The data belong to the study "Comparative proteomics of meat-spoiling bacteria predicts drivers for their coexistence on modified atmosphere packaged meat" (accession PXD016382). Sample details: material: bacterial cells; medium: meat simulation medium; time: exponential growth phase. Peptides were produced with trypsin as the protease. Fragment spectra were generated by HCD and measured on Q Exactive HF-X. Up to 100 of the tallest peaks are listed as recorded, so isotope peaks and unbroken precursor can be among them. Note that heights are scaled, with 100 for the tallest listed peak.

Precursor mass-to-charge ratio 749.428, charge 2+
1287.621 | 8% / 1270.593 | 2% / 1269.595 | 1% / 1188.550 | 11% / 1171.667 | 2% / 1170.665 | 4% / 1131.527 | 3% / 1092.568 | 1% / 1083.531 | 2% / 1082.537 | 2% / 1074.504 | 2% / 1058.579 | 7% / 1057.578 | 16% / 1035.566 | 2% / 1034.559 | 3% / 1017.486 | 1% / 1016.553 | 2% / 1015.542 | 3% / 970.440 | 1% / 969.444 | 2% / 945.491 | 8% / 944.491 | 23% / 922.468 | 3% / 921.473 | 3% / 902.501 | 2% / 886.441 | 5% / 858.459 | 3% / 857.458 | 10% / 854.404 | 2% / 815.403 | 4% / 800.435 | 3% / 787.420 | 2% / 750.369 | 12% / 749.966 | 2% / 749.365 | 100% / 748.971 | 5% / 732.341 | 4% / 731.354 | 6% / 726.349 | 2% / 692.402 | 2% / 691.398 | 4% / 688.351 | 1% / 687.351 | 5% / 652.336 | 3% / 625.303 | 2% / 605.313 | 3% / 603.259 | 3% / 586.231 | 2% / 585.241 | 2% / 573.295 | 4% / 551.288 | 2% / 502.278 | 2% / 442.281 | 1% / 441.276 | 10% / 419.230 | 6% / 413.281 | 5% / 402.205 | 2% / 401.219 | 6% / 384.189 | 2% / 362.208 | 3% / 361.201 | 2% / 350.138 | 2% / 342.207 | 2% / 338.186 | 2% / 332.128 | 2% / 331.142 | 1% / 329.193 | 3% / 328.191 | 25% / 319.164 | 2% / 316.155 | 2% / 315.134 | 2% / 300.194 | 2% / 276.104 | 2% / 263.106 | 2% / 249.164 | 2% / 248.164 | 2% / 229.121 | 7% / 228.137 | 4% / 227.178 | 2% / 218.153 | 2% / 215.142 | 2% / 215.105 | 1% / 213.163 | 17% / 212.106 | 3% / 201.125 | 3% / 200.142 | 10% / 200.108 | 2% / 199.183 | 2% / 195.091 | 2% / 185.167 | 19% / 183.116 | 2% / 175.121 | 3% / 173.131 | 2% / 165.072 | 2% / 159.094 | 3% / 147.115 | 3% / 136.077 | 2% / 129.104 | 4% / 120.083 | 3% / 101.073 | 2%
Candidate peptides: {"IDVIISGINATPER": "99%"}
Modifications: none
Calculated mass: 1496.8199 Da
Observed mass: 1496.841 Da
Order not shown by the fragments: I1-D2, N9-T11, P12-E13
Peak annotations:
ion	m/z
y1+	175.121
y3+	401.219
y6+	687.351
y7+	800.435
y8+	857.458
y9+	944.491
y10+	1057.578
y11+	1170.665
b2+	229.121
b3+	328.191
b4+	441.276
y3-NH3+	384.189
a2+	201.125
a3+	300.194
a4+	413.281
b3+ iso1	329.193
b4+ iso1	442.281
y6+ iso1	688.351
y8+ iso1	858.459
y9+ iso1	945.491
y10+ iso1	1058.579
y11+ iso1	1171.667
Looks chimeric with: VIVGGGMAYTFDAAK, charge 2, m/z 750.39; its peaks: y1+ 147.115, b2+ 213.163, y2+ 218.153, y5+ 551.288, y6+ 652.336, y7+ 815.403, y8+ 886.441, y9+ 1017.486, y10+ 1074.504, y11+ 1131.527, y12+ 1188.550, y13+ 1287.621